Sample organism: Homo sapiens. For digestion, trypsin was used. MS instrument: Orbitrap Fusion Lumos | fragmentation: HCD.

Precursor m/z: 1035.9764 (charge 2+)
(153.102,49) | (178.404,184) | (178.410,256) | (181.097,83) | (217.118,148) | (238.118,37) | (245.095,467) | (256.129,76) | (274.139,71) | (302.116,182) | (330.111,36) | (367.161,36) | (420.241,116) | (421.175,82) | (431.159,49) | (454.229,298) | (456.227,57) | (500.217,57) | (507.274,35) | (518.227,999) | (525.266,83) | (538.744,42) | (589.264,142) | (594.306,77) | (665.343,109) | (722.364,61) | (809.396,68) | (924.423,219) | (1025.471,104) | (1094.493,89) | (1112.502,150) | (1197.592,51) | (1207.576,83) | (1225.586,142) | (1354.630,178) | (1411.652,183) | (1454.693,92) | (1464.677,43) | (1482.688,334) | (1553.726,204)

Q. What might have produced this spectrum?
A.
- (+304.21)-DSSAGSDTSLEGAAPM(+15.99)GPT - confident

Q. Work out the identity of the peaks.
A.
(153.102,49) ? | (178.404,184) ? | (178.410,256) ? | (181.097,83) ? | (217.118,148) y2 | (238.118,37) ? | (245.095,467) internal-PM(+15.99) | (256.129,76) y3-H2O | (274.139,71) y3 | (302.116,182) internal-PM(+15.99)G | (330.111,36) ? | (367.161,36) ? | (420.241,116) b1 | (421.175,82) y4 | (431.159,49) ? | (454.229,298) y5-CH4SO | (456.227,57) ? | (500.217,57) y5-H2O | (507.274,35) b2 | (518.227,999) y5 | (525.266,83) y6-CH4SO | (538.744,42) ? | (589.264,142) y6 | (594.306,77) b3 | (665.343,109) b4 | (722.364,61) b5 | (809.396,68) b6 | (924.423,219) b7 | (1025.471,104) b8 | (1094.493,89) b9-H2O | (1112.502,150) b9 | (1197.592,51) a10 | (1207.576,83) b10-H2O | (1225.586,142) b10 | (1354.630,178) b11 | (1411.652,183) b12 | (1454.693,92) a13 | (1464.677,43) b13-H2O | (1482.688,334) b13 | (1553.726,204) b14